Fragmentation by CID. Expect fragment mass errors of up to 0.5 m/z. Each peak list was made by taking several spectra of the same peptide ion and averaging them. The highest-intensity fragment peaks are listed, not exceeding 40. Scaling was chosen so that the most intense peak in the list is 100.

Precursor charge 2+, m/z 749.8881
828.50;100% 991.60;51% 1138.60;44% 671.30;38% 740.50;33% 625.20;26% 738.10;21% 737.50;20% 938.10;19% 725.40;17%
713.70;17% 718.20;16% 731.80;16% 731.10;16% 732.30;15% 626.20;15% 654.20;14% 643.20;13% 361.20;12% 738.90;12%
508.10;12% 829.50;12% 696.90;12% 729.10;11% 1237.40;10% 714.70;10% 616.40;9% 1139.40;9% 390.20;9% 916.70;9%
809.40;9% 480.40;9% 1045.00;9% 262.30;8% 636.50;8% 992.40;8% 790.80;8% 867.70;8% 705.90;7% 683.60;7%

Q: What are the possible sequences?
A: FNVFYPDLIGTGR (99%)

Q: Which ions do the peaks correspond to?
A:
390.20  y4
616.40  y6
828.50  y8
991.60  y9
1138.60  y10
262.30  b2
361.20  b3
508.10  b4
671.30  b5
654.20  b5-NH3
480.40  a4
643.20  a5
740.50  prec-H2O++
829.50  y8 M+1
992.40  y9 M+1
1139.40  y10 M+1

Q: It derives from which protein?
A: Splicing factor cactin (cay1, O14342), residues 426 to 438.

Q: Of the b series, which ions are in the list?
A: b2, b3, b4 and b5.

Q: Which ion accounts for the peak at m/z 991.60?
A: At m/z 991.60 the ion is y9, which denotes the last 9 residues (YPDLIGTGR), charge 1+.

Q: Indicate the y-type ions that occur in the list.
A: y4, y6, y8, y9 and y10.